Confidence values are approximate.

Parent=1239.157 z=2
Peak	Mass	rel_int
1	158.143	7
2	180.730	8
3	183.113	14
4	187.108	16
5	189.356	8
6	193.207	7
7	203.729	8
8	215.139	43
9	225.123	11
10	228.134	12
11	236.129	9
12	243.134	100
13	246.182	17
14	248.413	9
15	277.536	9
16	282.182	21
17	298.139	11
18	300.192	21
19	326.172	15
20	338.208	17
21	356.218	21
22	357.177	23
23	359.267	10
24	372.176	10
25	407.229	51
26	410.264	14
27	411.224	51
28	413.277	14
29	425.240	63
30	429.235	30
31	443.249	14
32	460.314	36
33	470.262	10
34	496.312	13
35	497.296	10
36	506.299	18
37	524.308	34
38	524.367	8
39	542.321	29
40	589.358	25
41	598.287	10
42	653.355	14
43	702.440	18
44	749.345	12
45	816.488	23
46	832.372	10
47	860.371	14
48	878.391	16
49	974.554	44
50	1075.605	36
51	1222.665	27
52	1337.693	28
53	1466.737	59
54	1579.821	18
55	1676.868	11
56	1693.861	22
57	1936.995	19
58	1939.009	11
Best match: ELISVLENIEDFTSANIETIVK (99%)
Elemental formula: C110H181N25O39
Intensity explained: 68%
Residues whose order the peaks leave open: E1-L2, L6-E7, S14-A15, V21-K22
Peaks accounted for:
187.108 internal-SV
215.139 a2
225.123 b2-18
228.134 internal-NI
243.134 b2
246.182 y2
282.182 internal-ISV-18
300.192 internal-ISV
338.208 b3-18
356.218 b3
357.177 internal-LEN
359.267 y3
413.277 internal-LISV
425.240 b4-18
429.235 internal-SVLE
443.249 b4
460.314 y4
470.262 internal-LENI
524.308 b5-18
542.321 b5
589.358 y5
702.440 y6
816.488 y7
974.554 y9
1075.605 y10
1222.665 y11
1337.693 y12
1466.737 y13
1579.821 y14
1693.861 y15

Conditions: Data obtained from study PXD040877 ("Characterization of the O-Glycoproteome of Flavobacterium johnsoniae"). Taxon: Flavobacterium johnsoniae UW101. Sample details: strain: UW101; extract: SDS-PAGE gel bands, trypsin digest. Cleavage enzyme: trypsin. Mass spectrometer: Orbitrap Fusion Lumos.